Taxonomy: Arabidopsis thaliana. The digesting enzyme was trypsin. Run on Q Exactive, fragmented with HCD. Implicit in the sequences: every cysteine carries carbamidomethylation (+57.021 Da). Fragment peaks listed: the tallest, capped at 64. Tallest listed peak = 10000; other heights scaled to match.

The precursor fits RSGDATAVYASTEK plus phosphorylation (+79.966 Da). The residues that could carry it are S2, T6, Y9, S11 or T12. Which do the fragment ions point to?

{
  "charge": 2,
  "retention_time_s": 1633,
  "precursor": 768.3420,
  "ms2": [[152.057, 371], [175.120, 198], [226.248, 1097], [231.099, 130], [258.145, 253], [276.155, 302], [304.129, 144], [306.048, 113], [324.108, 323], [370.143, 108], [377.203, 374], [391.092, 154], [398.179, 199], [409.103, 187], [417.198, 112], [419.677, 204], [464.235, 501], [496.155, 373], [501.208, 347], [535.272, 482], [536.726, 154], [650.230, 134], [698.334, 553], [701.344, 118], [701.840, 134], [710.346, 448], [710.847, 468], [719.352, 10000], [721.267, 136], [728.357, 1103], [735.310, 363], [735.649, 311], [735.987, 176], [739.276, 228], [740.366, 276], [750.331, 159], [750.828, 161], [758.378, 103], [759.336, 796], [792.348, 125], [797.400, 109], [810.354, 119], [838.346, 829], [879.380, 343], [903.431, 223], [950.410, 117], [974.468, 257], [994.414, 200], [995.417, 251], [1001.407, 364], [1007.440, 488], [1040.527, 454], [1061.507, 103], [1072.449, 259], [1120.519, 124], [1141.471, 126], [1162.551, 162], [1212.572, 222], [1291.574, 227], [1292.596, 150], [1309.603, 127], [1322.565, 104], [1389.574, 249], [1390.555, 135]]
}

RS[Phospho]GDATAVYASTEK, with S2 as the site. Placement on S2 fits b2 at 324.108, b4 at 496.155 and y10 at 1040.527; placement on T6 does not. Compatible with y6 at 698.334, b8 at 838.346 and y10 at 1040.527: S2. Not compatible: Y9. On the basis of y4 at 464.235, y6 at 698.334 and b8 at 838.346, the site that fits is S2, not S11.

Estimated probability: 99%
Ions assigned: y2 (276.155); y3 (377.203); y4 (464.235); y5 (535.272); y6 (698.334); y7 (797.400); y10 (1040.527); y12 (1212.572); b2 (324.108); b4 (496.155); b7 (739.276); b7^2 (370.143); b8 (838.346); b8^2 (419.677); b9 (1001.407); b9^2 (501.208); b10 (1072.449); b10^2 (536.726); b13 (1389.574); y2-18 (258.145); b4-98 (398.179); b6-18 (650.230); b7-18 (721.267); b8-98 (740.366); b9-98 (903.431); b10-98 (974.468); b11-98 (1061.507); b11-18 (1141.471); b12-98 (1162.551); a8 (810.354); parent-98^2 (719.352); parent-18^2 (759.336); internal TE (231.099)